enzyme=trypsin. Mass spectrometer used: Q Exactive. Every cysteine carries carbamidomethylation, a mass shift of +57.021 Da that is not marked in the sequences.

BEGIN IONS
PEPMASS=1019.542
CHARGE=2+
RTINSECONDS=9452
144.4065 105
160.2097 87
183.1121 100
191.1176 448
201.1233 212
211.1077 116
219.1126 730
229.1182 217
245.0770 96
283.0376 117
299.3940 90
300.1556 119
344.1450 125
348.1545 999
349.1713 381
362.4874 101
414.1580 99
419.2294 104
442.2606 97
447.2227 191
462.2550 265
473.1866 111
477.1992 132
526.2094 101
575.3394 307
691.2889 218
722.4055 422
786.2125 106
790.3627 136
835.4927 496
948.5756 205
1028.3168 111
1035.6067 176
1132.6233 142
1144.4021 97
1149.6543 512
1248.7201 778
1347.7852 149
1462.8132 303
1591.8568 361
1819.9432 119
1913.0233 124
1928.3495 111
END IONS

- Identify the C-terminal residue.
  Lysine [K].

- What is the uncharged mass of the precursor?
  Subtract 1.00728 from the m/z and multiply the result by 2: 2037.069 Da.

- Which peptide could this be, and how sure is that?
  1) FAEVEDVVNSILFLLSDK	0.99

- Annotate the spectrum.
  348.15 b3, 1248.72 y11, 219.11 b2, 1149.65 y10, 835.49 y7, 191.12 a2, 722.41 y6, 349.17 y3, 1591.86 y14, 575.34 y5, 1462.81 y13, 462.26 y4, 691.29 b6, 229.12 internal-EV, 201.12 internal-SI, 948.58 y8, 447.22 b4, 1035.61 y9, 1347.79 y12, 1132.62 y10-NH3, 790.36 b7, 344.15 internal-VED, 300.16 internal-AEV, 211.11 internal-EV-H2O, 473.19 internal-EVED, 419.23 a4, 183.11 internal-SI-H2O, 245.08 internal-ED